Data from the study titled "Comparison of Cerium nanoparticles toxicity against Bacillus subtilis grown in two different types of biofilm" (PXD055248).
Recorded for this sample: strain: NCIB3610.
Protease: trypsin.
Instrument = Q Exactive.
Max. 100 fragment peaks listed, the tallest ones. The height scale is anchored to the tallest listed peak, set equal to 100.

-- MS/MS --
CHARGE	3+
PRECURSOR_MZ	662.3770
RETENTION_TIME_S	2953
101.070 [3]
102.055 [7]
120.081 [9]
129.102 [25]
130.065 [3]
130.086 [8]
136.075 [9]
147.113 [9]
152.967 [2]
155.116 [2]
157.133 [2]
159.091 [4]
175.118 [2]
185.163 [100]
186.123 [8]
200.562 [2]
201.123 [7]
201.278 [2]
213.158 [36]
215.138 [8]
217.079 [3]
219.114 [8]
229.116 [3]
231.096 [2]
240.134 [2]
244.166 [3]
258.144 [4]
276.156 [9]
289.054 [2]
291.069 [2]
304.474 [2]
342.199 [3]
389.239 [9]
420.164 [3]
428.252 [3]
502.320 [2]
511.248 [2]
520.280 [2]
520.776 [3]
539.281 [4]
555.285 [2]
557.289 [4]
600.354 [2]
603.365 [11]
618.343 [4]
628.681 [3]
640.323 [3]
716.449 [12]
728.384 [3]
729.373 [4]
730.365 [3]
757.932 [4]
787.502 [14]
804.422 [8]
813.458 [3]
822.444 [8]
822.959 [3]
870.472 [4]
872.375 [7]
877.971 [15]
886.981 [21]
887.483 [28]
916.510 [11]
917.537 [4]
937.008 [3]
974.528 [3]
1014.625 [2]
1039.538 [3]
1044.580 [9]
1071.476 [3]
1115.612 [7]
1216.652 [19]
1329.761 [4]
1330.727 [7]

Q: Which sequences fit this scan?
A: LVEEGKLTAQEALTLIEK
Posterior probability: 0.99

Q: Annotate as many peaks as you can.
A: 185.163 = a2; 213.158 = b2; 887.483 = y16++ isotope; 129.102 = y1-H2O; 886.981 = y16++; 1216.652 = y11; 877.971 = y16-H2O++; 787.502 = y7; 716.449 = y6; 603.365 = y5; 389.239 = y3; 276.156 = y2; 147.113 = y1; 1044.580 = y9; 822.444 = y15++; 130.086 = y1-NH3; 186.123 = GK internal; 215.138 = LT internal; 1115.612 = y10; 102.055 = imm. E; 201.123 = VE-CO internal; 258.144 = y2-H2O; 870.472 = b8; 757.932 = y14++; 1329.761 = y12; 813.458 = y15-H2O++; 342.199 = b3; 130.065 = y2-NH3++; 229.116 = VE internal; 101.070 = imm. Q; 502.320 = y4

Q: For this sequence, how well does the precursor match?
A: Computed m/z 662.3770, giving 0.0 ppm error.